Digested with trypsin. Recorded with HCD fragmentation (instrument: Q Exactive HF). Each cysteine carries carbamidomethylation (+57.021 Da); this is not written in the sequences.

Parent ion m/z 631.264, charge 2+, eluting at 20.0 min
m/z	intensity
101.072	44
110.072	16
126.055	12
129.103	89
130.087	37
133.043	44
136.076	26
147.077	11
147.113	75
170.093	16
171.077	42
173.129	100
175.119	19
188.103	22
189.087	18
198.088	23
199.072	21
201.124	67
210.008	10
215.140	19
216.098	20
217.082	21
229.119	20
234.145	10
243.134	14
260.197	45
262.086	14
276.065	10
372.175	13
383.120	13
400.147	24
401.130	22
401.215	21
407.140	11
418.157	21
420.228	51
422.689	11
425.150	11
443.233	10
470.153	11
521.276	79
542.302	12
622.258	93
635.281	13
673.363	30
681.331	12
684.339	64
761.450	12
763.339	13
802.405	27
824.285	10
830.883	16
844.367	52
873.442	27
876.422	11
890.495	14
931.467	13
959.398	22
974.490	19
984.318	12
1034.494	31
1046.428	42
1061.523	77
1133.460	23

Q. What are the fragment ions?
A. 147.113 -> y1 +K | 260.197 -> y2 +L | 420.228 -> y3 +C | 521.276 -> y4 +T | 684.339 -> y5 +Y | 844.367 -> y6 +C | 422.689 -> y6^2 | 959.398 -> y7 +D | 1046.428 -> y8 +S | 1133.460 -> y9 +S | 216.098 -> b2 +QS | 418.157 -> b4 +SD | 129.103 -> y1-H2O | 130.087 -> y1-NH3 | 198.088 -> b2-H2O | 199.072 -> b2-NH3 | 400.147 -> b4-H2O | 401.130 -> b4-NH3 | 824.285 -> b7-H2O | 984.318 -> b8-H2O | 101.072 -> a1 | 188.103 -> a2 | 622.258 -> p-H2O^2 | 262.086 -> int. TC | 276.065 -> int. DC | 407.140 -> int. CYT-H2O | 425.150 -> int. CYT | 133.043 -> immonium C(cam) | 136.076 -> immonium Y

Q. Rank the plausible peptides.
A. QSSDCYTCLK
ID confidence: 0.99
Further peaks fit a co-eluting peptide: TVSTAEGQELAR/2 at m/z 631.32, with 175.119 -> y1 | 201.124 -> b2 | 673.363 -> y6 | 802.405 -> y7 | 873.442 -> y8 | 974.490 -> y9 | 1061.523 -> y10